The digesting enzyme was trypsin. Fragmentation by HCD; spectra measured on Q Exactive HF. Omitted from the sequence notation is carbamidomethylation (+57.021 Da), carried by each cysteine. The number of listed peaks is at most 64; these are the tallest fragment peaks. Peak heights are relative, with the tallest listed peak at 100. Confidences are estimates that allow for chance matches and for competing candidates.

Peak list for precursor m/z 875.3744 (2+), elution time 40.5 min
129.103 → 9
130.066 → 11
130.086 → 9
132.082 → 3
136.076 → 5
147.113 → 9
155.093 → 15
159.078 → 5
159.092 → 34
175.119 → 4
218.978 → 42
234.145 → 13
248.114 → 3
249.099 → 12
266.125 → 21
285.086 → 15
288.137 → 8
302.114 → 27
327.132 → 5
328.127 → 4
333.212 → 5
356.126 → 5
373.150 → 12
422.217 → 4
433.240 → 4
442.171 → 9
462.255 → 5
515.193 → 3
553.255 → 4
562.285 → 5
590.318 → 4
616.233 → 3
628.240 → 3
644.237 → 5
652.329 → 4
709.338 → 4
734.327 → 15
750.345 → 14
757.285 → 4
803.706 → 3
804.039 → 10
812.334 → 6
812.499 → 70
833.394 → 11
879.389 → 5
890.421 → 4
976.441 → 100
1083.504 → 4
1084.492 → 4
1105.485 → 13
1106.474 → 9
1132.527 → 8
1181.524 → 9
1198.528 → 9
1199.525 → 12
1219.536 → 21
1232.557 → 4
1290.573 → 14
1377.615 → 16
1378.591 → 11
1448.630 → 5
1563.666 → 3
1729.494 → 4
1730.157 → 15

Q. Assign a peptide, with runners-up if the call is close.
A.
1. WDASANEPECQESVK | 99%

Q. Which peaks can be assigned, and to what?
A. 129.103 y1-H2O | 130.086 y1-NH3 | 147.113 y1 | 159.078 int. AS | 159.092 imm(W) | 302.114 b2 | 333.212 y3 | 373.150 b3 | 442.171 b4-H2O | 462.255 y4 | 515.193 int. PECQ | 553.255 y9^2+ | 590.318 y5 | 628.240 b6-NH3 | 644.237 int. PECQE | 750.345 y6 | 757.285 b7-NH3 | 879.389 y7 | 976.441 y8 | 1105.485 y9 | 1219.536 y10 | 1290.573 y11 | 1377.615 y12 | 1448.630 y13 | 1563.666 y14

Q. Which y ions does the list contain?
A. y1, y3, y4, y5, y6, y7, y8, y9, y10, y11, y12, y13 and y14.

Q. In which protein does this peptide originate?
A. Transmembrane GTPase Marf (Marf, Q7YU24), residues 300 to 314.

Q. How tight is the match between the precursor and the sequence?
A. The expected m/z is 875.3729, making the error +1.8 ppm.

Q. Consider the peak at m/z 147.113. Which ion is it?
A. mz=147.113; ion=y1; description=the last residue (K), charge 1+